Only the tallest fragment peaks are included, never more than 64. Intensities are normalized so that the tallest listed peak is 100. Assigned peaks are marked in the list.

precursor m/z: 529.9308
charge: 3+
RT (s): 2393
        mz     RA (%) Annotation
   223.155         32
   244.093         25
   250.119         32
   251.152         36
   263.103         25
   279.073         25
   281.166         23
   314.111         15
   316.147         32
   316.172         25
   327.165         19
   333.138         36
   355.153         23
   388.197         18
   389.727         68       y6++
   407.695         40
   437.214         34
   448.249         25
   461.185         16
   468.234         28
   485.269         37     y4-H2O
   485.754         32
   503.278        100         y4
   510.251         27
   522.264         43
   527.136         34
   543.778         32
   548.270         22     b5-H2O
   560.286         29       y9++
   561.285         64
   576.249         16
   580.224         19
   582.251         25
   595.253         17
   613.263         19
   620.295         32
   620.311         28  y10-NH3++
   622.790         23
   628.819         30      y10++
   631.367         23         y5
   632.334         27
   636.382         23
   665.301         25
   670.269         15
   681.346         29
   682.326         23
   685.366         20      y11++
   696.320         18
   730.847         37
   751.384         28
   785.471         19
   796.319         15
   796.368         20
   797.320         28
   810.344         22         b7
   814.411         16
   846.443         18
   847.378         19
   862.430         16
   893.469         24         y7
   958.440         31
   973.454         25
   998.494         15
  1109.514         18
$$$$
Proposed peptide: SMIHPEDFKENIK
Conf.: near certain
Modified residues: none; Calculated monoisotopic mass: 1586.7763 Da; Precursor error: -3.6 ppm; Bonds covered: 7 of 12; From protein: histidine kinase (SAMN05444388_102406, A0A1M5J6Y5); Protein positions: 866-878; Species: Flavobacterium johnsoniae

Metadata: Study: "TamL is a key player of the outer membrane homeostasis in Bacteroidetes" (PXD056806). The analysed material came from Flavobacterium johnsoniae. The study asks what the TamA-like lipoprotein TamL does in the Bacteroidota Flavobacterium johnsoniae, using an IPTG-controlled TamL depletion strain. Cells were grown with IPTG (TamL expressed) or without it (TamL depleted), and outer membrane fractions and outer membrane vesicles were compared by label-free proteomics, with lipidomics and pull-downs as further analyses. The sample: medium: CYE medium. Cleavage enzyme: trypsin. Which instrument? timsTOF Pro.